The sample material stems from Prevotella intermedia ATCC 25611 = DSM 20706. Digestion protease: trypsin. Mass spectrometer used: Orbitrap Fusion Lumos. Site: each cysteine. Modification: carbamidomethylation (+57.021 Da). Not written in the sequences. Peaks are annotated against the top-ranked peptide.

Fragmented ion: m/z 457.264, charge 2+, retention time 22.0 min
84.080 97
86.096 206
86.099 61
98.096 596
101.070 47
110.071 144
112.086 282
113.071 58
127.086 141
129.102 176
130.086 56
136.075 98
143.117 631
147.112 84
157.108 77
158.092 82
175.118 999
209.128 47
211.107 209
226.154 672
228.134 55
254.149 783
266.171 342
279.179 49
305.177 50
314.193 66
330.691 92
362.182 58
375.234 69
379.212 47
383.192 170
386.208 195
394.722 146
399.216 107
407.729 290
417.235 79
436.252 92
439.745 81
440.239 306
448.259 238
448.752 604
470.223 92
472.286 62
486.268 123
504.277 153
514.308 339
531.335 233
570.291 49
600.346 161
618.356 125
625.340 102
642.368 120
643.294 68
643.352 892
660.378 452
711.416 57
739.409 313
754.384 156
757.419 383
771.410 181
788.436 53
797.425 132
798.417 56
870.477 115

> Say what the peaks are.
y1+	175.12
y4+	531.34
y4++	266.17
y5+	660.38
y5++	330.69
y6+	788.44
y6++	394.72
b2+	254.15
b3+	383.19
b4+	470.22
b6+	739.41
y1-H2O+	157.11
y1-NH3+	158.09
y2-NH3+	314.19
y4-NH3+	514.31
y5-H2O+	642.37
y5-NH3+	643.35
y6-NH3+	771.41
y6-NH3++	386.21
a1+	98.10
a2+	226.15
a6+	711.42
precursor-H2O++	448.26
precursor-NH3++	448.75
int(ESLR)	486.27
Imm-L/I	86.10
Imm-Q	101.07
Imm-R-NH3	112.09

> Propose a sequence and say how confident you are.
{"(+26.02)-VQESLRR": "85%"}

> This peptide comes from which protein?
Urocanate hydratase (hutU, A0A2G9IFT7), residues 373 to 379.

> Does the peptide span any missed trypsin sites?
1, located after R6.

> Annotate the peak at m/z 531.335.
The annotation at m/z 531.335 is y4+, which stands for the last 4 residues (SLRR), charge 1+.